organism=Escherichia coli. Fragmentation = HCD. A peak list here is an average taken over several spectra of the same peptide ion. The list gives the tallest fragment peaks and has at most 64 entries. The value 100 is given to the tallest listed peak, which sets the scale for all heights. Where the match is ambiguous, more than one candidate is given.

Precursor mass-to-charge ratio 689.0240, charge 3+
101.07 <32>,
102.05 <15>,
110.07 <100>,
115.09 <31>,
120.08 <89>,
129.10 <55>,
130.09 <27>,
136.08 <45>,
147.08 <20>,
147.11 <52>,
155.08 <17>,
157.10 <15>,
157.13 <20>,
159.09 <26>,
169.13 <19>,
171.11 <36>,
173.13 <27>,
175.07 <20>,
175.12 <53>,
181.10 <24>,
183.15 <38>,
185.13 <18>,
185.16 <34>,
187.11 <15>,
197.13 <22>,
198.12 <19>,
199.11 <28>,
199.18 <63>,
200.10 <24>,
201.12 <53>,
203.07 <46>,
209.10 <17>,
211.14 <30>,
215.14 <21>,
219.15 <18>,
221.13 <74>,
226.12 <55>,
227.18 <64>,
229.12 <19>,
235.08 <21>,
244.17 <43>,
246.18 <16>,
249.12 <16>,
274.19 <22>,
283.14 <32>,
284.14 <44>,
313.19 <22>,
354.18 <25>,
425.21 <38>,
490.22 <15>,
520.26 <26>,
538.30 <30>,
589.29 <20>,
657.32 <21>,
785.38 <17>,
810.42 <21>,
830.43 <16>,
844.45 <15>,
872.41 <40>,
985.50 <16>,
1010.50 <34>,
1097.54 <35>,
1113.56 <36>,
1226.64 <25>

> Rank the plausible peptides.
SDVPQGAAILGAISGAHHVHQ (prob. 0.99)

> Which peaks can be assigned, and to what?
147.08 [y1]; 284.14 [y2]; 520.26 [y4]; 657.32 [y5]; 785.38 [y7]; 872.41 [y8]; 985.50 [y9]; 1113.56 [y11]; 1226.64 [y12]; 203.07 [b2]; 175.07 [a2]; 200.10 [GAA internal]; 283.14 [PQG internal]; 313.19 [GAAI internal]; 354.18 [PQGA internal]; 425.21 [PQGAA internal]; 538.30 [PQGAAI internal]; 101.07 [Q immonium]; 110.07 [H immonium]

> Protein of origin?
Fructose-bisphosphate aldolase class 2 (fbaA, P0AB71), residues 76 to 96.

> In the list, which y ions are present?
y1, y2, y4, y5, y7, y8, y9, y11 and y12.